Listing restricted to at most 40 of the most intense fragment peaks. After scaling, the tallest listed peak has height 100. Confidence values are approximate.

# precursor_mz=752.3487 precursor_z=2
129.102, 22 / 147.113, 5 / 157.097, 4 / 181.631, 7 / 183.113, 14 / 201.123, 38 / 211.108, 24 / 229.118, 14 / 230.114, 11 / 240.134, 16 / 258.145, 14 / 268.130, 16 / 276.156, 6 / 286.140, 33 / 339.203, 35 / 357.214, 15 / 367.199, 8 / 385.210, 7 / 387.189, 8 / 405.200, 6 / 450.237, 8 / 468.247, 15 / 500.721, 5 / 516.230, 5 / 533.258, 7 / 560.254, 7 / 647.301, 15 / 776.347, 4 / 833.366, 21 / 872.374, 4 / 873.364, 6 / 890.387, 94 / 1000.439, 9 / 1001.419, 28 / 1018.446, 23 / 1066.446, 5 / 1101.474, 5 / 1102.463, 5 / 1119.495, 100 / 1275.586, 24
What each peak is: {"147.113": "y1 +K", "276.156": "y2 +E", "405.200": "y3 +E", "533.258": "y4 +Q", "647.301": "y5 +N", "776.347": "y6 +E", "833.366": "y7 +G", "890.387": "y8 +G", "1018.446": "y9 +Q", "1119.495": "y10 +T", "560.254": "y10^2", "1275.586": "y12 +GV", "229.118": "b2 +EV", "286.140": "b3 +G", "385.210": "b4 +V", "129.102": "y1-H2O", "387.189": "y3-H2O", "516.230": "y4-NH3", "872.374": "y8-H2O", "873.364": "y8-NH3", "1000.439": "y9-H2O", "1001.419": "y9-NH3", "500.721": "y9-H2O^2", "1101.474": "y10-H2O", "1102.463": "y10-NH3", "211.108": "b2-H2O", "268.130": "b3-H2O", "367.199": "b4-H2O", "468.247": "b5-H2O", "201.123": "a2", "258.145": "a3", "357.214": "a4", "157.097": "int. VG", "230.114": "int. TQ"}
Candidate: EVGVTQGGENQEEK
Confidence: confident
Precursor error: -1.4 ppm; Intensity explained: 88%; Bonds covered: 12 of 13; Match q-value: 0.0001; Cleavage: one end was not made by the enzyme; Stretches of unproven order: E1-V2

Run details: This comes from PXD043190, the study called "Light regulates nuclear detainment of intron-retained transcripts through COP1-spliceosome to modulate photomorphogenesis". Origin (species): Arabidopsis thaliana. Sample details: genotype: DCS1 overexpression (YFP tag); treatment: immunoprecipitation bait DCS1 (YFP tag). The digesting enzyme was trypsin. Fragment spectra were generated by HCD and measured on Orbitrap Fusion.